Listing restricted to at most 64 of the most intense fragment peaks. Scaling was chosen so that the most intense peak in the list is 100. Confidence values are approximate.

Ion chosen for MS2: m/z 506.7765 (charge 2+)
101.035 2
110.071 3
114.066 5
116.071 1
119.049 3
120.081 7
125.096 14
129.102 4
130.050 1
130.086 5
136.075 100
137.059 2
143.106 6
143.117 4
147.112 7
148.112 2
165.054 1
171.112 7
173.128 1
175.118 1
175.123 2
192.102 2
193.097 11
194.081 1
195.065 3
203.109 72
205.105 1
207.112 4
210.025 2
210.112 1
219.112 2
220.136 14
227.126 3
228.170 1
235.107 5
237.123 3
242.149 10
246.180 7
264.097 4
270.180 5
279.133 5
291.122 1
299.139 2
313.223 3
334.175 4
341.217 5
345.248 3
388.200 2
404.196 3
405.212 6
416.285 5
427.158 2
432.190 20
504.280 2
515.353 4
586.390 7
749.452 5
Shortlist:
1. [+43.0058]-GYYAVAVVK: highly likely
Monoisotopic mass: 1011.5389 Da
Precursor mass error: -0.5 ppm
Share of listed intensity explained: 45%
Cleavages seen: 8 of 8
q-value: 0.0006
Measured neutral mass: 1011.538 Da
Fragment ions: b1+ 101.035 | y1-H2O+ 129.102 | y1-NH3+ 130.086 | imm(Y) 136.075 | y1+ 147.112 | y2-H2O+ 228.170 | internal-AVA 242.149 | y2+ 246.180 | b2+ 264.097 | internal-VAV 270.180 | internal-YAV 334.175 | internal-AVAV 341.217 | y3+ 345.248 | internal-YAVA 405.212 | y4+ 416.285 | b3+ 427.158 | y5+ 515.353 | y6+ 586.390 | y7+ 749.452

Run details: Species: Rattus norvegicus. Sample conditions: method: nanoLC-MS/MS, data-dependent acquisition, label-free. The proteins underwent trypsin digestion.